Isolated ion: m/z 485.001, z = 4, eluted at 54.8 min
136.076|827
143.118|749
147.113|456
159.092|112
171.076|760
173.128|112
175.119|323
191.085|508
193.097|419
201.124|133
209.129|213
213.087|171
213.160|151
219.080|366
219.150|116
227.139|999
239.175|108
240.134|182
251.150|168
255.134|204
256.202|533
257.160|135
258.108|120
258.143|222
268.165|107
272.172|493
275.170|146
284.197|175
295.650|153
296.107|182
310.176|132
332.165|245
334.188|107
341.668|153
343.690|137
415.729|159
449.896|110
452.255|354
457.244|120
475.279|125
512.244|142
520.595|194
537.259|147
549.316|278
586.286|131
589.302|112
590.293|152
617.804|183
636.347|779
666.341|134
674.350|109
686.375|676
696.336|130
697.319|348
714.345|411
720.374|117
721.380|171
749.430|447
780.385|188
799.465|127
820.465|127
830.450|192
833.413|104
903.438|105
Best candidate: [+26.0157]-TLHPDLGTDKDKEQWK
Est. probability: 35%
Observed mass: 1935.975 Da
Fragment ions: 147.113 = y_1; 159.092 = W immonium; 213.160 = a_2; 240.134 = y_5^3; 295.650 = b_5^2; 449.896 = b_12^3; 520.595 = y_13^3; 589.302 = y_9^2; 590.293 = b_5; 617.804 = y_10^2; 674.350 = b_12^2; 780.385 = y_13^2; 833.413 = y_6

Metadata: Biological source: Homo sapiens. Proteolysis was carried out with trypsin. The instrument in this experiment was Q Exactive Plus; ions were fragmented by HCD.